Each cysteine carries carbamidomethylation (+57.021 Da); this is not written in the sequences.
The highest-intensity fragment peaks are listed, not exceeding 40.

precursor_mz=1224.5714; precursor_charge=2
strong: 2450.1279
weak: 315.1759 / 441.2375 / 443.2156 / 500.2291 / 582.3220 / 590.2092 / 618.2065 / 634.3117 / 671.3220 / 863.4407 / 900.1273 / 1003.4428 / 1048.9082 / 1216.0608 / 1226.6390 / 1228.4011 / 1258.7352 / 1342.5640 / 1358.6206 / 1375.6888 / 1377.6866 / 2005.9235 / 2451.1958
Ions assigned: y18+ (2005.9235) | b6+ (671.3220) | b4+ (443.2156) | prec-NH3++ (1216.0608) | y5+ (634.3117) | b13+ (1358.6206) | y12+ (1375.6888)
Call: ALEELDTDDAADVIDDLDDTKR
Est. probability: 0.60
Observed mass: 2447.128 Da

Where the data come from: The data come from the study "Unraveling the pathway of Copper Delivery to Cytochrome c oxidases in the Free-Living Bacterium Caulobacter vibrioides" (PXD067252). The specimen is from Caulobacter vibrioides NA1000. The sample: strain: NA1000; material: whole cells. Peptides were generated by digestion with trypsin. The instrument was timsTOF Pro.